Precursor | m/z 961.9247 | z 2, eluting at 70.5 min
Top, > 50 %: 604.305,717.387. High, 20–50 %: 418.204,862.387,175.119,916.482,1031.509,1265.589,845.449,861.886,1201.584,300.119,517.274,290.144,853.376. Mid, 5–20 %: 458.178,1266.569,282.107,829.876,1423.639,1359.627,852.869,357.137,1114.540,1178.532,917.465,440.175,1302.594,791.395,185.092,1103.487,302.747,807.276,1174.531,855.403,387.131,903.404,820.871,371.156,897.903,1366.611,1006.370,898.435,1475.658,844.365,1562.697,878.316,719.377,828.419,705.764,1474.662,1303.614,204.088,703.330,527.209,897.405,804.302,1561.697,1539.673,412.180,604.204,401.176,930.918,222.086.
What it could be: {"(ac)-SAPSDGTSM(ox)DAQLSVQDR": "99%"}
PTMs: acetylation on the N-terminus and oxidation on M9
Theoretical neutral mass: 1921.8323 Da
Precursor mass error: +1.3 ppm
Intensity explained: 71%
Bonds covered: 15 of 17
Protein: CTLH domain-containing protein (CHLRE_08g382515v5, A0A2K3DI48)
Taxon: Chlamydomonas reinhardtii
Residues the ladder does not order: P3-D5
Peak labels: 175.119 y1; 185.092 internal-PS; 282.107 internal-PSD-H2O; 290.144 y2; 300.119 internal-PSD; 357.137 internal-PSDG; 371.156 internal-APSD; 401.176 y3-NH3; 418.204 y3; 517.274 y4; 604.305 y5; 703.330 y13-H2O 2+; 717.387 y6; 828.419 y7-NH3; 845.449 y7; 852.869 y16-H2O 2+; 853.376 y16-NH3 2+; 861.886 y16 2+; 862.387 y16 2+ 13C; 897.405 y17 2+; 897.903 y17 2+ 13C; 916.482 y8; 1031.509 y9; 1114.540 y10-CH4SO; 1178.532 y10; 1201.584 y11-CH4SO; 1265.589 y11; 1366.611 y12; 1423.639 y13; 1561.697 y15-CH4SO; 1562.697 y15-CH4SO 13C

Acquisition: organism=Chlamydomonas reinhardtii. Cell lysis, protein N-termini and lysines butyrylated with light (wild type) or heavy 13C4 (mutant) NHS-butyrate, 1:1 mixing, ArgC-like trypsin digestion, SCX N-terminal peptide enrichment, methionine oxidation; nanoLC C18, Q Exactive HF DDA top-8. Conditions of this sample: material: cells; extract: N-terminal peptides enriched by strong cation exchange; mix: wild type (light label) and metacaspase mutant (heavy label). Digestion protease: trypsin. How were the spectra acquired? On Q Exactive HF, using HCD.